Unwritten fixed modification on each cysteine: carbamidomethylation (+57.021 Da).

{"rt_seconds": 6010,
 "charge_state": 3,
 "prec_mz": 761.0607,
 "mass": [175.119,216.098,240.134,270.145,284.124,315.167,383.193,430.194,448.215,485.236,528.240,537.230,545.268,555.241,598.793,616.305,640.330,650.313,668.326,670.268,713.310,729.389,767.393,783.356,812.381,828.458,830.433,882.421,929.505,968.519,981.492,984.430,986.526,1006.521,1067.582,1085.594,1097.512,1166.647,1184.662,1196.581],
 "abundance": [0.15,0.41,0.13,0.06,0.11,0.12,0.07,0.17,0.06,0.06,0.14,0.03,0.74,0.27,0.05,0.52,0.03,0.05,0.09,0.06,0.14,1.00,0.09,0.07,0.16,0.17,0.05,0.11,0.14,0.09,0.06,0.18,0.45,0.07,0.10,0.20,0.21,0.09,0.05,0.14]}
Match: TNVDPGEVGDIVVGTVLAPGSER
Est. probability: 99%
Molecular formula: C97H161N27O36; Explained intensity: 85%; Cleavages seen: 16 of 22; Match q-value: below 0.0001; Order not shown by the fragments: T1-N2, P5-E7, G9-D10, G20-E22
Annotation: 175.119 is y1 | 448.215 is y4 | 545.268 is y5 | 616.305 is y6 | 729.389 is y7 | 828.458 is y8 | 929.505 is y9 | 986.526 is y10 | 1085.594 is y11 | 1184.662 is y12 | 216.098 is b2 | 315.167 is b3 | 430.194 is b4 | 713.310 is b7 | 812.381 is b8 | 984.430 is b10 | 1097.512 is b11 | 1196.581 is b12 | 528.240 is y5-17 | 968.519 is y10-18 | 1067.582 is y11-18 | 1166.647 is y12-18 | 284.124 is int(PGE) | 383.193 is int(PGEV) | 555.241 is int(PGEVGD)

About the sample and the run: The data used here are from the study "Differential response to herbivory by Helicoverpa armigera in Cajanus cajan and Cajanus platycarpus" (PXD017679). Species of origin: Cajanus cajan. Enzymatic digestion was performed using trypsin. Mass spectrometer: Q Exactive HF.